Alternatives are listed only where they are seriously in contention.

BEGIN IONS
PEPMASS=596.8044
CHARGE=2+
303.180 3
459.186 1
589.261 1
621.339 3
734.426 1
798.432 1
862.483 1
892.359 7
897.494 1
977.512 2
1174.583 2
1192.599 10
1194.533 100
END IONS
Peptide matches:
- SQDQIMTK(+86.04)R	about even, 40%
- other	about even, 60%
Marked peaks: 1192.599 precursor, 621.339 y4, 977.512 y7, 734.426 y5, 459.186 b4, 862.483 y6

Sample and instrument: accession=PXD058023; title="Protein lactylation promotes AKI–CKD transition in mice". Derived from Mus musculus. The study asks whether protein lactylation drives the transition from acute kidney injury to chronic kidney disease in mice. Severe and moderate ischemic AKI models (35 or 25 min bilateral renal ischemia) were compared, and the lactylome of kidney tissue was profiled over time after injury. Recorded for this sample: material: kidney. For digestion, trypsin was used. Instrument: timsTOF Pro. Fragment peaks have been charge-reduced to 1+ wherever their charge could be determined.